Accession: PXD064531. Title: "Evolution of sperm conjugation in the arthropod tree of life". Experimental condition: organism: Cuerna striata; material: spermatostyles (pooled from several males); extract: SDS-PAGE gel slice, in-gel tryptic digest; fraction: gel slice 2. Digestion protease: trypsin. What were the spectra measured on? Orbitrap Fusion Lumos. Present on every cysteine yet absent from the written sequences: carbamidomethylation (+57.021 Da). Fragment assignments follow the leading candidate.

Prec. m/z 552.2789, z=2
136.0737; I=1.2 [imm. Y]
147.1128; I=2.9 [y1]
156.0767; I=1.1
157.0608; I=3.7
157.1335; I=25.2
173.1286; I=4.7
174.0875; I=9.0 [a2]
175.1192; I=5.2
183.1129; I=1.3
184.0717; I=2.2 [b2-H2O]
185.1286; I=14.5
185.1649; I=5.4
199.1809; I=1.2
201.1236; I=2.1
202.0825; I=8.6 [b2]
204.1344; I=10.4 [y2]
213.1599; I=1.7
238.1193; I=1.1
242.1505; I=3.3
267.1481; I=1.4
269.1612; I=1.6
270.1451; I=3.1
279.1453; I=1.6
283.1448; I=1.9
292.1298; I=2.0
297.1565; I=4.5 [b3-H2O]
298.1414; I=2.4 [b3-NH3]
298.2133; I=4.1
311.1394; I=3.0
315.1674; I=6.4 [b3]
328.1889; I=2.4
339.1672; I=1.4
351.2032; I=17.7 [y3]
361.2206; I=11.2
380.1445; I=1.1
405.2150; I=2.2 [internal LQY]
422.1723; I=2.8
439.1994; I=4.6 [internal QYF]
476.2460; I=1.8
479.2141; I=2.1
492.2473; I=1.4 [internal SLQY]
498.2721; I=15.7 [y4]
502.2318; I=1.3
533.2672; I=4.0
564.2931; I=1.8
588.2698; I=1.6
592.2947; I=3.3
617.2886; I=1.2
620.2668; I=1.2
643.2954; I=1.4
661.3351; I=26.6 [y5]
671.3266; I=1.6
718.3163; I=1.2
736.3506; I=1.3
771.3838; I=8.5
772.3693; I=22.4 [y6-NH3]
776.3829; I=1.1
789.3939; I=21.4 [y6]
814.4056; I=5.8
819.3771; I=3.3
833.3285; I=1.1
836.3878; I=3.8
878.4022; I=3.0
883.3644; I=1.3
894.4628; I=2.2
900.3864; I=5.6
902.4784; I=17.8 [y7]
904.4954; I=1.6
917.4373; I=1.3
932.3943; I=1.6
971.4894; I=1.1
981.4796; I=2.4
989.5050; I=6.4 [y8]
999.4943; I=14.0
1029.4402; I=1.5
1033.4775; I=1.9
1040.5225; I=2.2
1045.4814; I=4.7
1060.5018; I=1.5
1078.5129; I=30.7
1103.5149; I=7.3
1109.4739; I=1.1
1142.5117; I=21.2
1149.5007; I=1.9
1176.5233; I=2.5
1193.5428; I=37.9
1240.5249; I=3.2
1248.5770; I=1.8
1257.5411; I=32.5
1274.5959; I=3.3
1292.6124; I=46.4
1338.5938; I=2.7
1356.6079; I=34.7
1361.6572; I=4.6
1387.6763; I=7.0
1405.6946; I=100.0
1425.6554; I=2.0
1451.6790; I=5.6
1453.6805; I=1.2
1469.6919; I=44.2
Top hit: NSLQYFFGK 99%
Mods: none | Formula: C53H74N12O14 | Explained intensity: 24% | Cleavages seen: 8 of 8 | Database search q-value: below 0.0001 | From protein: Uncharacterized protein (g.22117, A0A1B6EJT4) | Order not fixed by the main ion series: none